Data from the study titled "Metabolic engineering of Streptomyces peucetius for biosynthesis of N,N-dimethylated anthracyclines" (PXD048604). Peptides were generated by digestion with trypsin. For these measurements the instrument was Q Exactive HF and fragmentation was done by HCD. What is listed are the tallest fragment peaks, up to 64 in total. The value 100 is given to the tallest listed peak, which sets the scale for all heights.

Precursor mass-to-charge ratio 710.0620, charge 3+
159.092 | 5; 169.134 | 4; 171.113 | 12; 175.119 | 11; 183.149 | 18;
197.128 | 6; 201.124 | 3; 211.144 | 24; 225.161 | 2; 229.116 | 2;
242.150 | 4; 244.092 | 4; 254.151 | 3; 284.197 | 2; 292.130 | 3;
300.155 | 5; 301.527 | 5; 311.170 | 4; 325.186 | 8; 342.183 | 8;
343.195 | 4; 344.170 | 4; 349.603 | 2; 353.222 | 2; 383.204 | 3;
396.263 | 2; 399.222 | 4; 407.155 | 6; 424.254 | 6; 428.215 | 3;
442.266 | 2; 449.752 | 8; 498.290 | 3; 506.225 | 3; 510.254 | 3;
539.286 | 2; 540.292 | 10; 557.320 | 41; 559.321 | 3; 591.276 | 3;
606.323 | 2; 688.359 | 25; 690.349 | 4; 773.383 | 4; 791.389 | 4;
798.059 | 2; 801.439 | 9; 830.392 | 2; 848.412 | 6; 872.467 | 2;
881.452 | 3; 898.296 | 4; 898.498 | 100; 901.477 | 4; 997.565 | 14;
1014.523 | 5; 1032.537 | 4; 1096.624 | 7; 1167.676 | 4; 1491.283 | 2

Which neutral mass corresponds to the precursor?
2127.164 Da [(m/z − 1.00728) × 3].

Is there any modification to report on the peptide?
No modifications to list.

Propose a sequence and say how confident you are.
GIATVYQDLAVVPLMPVWR
Confidence: 99%
Other candidates: n/a

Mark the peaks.
898.498 → y7
557.320 → y4
688.359 → y5
211.144 → int PL
183.149 → int PL-28
997.565 → y8
171.113 → b2
175.119 → y1
540.292 → y4-17
801.439 → y6
325.186 → b4-18
449.752 → y7^2+
342.183 → int PLM
1096.624 → y9
424.254 → b5-18
848.412 → b8
407.155 → int YQD
197.128 → int VP
300.155 → int DLA
1014.523 → b10-18
159.092 → W immonium
399.222 → int DLAV
344.170 → y2-17
244.092 → int QD
242.150 → b3
1032.537 → b10
343.195 → b4
1167.676 → y10
169.134 → int VP-28
292.130 → int YQ
506.225 → int VYQD
428.215 → int QDLA
201.124 → int TV
284.197 → int LAV
442.266 → b5

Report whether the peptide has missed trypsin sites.
No site was missed.

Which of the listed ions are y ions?
y1, y4, y5, y6, y7, y8, y9 and y10.